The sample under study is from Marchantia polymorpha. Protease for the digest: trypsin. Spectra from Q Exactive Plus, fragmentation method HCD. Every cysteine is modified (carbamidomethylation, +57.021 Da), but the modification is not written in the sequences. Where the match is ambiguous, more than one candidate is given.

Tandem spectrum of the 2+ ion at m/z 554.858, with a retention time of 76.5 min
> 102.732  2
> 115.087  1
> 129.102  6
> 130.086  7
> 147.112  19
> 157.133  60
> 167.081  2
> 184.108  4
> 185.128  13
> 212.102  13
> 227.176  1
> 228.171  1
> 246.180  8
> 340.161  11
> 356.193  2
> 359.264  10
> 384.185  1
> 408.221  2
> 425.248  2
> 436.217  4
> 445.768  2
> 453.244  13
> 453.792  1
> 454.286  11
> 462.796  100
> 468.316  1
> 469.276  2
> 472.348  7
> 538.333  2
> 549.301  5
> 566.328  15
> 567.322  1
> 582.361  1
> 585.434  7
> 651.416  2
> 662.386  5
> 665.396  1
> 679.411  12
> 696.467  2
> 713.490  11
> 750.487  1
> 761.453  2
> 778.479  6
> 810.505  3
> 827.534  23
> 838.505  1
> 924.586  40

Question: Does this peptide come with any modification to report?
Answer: No modifications to list.

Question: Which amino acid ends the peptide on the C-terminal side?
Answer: That is lysine (K).

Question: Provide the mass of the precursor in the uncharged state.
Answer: Take the m/z, subtract 1.00728, multiply what remains by 2, and you get 1107.701 Da.

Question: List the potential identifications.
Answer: AIPNQLILVK (0.99)

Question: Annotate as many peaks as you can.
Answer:
* 129.102 = y1-H2O
* 130.086 = y1-NH3
* 147.112 = y1
* 157.133 = a2
* 184.108 = internal PN-CO
* 185.128 = b2
* 212.102 = internal PN
* 227.176 = internal LI
* 228.171 = y2-H2O
* 246.180 = y2
* 340.161 = internal PNQ
* 356.193 = internal NQL
* 359.264 = y3
* 453.244 = internal IPNQ
* 454.286 = y8-NH3 2+
* 462.796 = y8 2+
* 468.316 = internal QLIL
* 469.276 = internal NQLI
* 472.348 = y4
* 566.328 = internal PNQLI
* 585.434 = y5
* 679.411 = internal PNQLIL
* 696.467 = y6-NH3
* 713.490 = y6
* 810.505 = y7-NH3
* 827.534 = y7
* 924.586 = y8

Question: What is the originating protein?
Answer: HTH cro/C1-type domain-containing protein (AXG93_2423s1320, A0A176VQ67), residues 120 to 129.

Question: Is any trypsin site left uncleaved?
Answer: Missed cleavages: none.

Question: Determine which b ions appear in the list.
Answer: b2.